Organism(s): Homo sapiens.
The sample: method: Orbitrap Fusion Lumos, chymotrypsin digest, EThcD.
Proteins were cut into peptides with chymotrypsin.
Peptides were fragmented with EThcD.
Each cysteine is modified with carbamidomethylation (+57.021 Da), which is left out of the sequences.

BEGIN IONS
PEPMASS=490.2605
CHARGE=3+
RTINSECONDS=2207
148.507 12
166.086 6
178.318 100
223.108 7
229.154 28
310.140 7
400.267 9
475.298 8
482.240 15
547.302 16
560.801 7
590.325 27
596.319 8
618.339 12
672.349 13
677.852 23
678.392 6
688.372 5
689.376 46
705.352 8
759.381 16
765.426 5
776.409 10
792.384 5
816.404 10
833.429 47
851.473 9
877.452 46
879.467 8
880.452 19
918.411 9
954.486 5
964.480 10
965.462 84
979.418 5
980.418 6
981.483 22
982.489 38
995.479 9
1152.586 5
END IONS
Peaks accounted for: z6 (678.392) | z7 (765.426) | z8 (880.452) | z9 (995.479) | c4 (475.298) | c5 (590.325) | c6 (705.352) | c7 (792.384) | c10++ (560.801) | c11++ (596.319) | c12++ (677.852) | z10+H (1152.586)
Candidate peptides:
1) TISRDDSKSIAYL | 0.99
Modifications: none; Molecular formula: C63H105N17O23; Calculated mass: 1467.7569 Da; Error: +1.9 ppm; Matched intensity: 18%; Bonds covered: 7 of 12; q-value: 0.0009; Species: Homo sapiens